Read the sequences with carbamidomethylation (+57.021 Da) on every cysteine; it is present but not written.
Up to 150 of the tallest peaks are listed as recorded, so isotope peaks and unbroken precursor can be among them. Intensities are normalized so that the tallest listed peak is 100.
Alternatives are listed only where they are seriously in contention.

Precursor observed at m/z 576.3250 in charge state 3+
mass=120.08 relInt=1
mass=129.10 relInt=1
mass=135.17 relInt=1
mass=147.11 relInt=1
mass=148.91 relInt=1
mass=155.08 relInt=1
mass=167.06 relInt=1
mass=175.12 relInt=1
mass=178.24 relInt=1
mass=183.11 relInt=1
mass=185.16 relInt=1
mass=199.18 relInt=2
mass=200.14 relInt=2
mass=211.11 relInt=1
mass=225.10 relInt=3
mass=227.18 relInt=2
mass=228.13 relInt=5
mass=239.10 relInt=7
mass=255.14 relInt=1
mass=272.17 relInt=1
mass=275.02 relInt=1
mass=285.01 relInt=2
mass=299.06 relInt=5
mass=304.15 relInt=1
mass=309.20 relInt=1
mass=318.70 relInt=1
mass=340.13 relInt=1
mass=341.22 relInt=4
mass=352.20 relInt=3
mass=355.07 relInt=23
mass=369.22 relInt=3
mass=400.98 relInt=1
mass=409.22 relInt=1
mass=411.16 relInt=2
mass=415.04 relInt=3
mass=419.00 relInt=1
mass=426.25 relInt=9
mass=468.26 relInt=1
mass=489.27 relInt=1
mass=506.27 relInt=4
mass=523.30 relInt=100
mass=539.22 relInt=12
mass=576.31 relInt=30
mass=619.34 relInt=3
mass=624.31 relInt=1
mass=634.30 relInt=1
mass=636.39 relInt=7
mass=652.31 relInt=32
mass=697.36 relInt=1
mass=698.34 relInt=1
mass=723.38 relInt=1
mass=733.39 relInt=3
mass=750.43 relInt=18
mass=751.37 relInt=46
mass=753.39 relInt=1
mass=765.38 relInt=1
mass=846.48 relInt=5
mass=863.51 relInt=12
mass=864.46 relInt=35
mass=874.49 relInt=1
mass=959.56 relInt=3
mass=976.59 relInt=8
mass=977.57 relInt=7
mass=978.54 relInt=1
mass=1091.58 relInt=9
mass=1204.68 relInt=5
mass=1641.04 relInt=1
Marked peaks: 175.12 is y1 +R | 272.17 is y2 +P | 369.22 is y3 +P | 426.25 is y4 +G | 523.30 is y5 +P | 636.39 is y6 +L | 318.70 is y6++ | 750.43 is y7 +N | 863.51 is y8 +L | 976.59 is y9 +I | 225.10 is b2 +SH | 340.13 is b3 +D | 411.16 is b4 +A | 539.22 is b5 +Q | 652.31 is b6 +L | 751.37 is b7 +V | 864.46 is b8 +I | 489.27 is b9++ +L | 1091.58 is b10 +N | 1204.68 is b11 +L | 255.14 is y2-NH3 | 352.20 is y3-NH3 | 409.22 is y4-NH3 | 506.27 is y5-NH3 | 959.56 is y9-NH3 | 634.30 is b6-H2O | 624.31 is a6 | 723.38 is a7 | 155.08 is internal PG | 199.18 is internal IL-CO | 200.14 is internal LN-CO | 227.18 is internal IL | 228.13 is internal LN | 341.22 is internal QLV
Best candidate: SHDAQLVILNLPGPPR
Confidence: 0.99
Runners-up: none
Modifications: none; Formula: C77H127N23O22; Calculated mass: 1725.9526 Da; Matched intensity: 77%; Backbone bonds with an ion: 14 of 15; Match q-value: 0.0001; Neutral mass: 1725.953 Da; Residues whose order the peaks leave open: S1-H2

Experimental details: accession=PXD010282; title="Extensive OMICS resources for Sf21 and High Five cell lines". Species listed for the study: Spodoptera frugiperda and Trichoplusia ni. Sample details: strain: High Five; material: cells; extract: tryptic peptides, high pH reversed-phase prefractionated; method: MaxQuant Andromeda peak list, HCD FTMS. The proteins were cleaved with trypsin. Charge deconvolution was applied to those fragments whose charge was readable.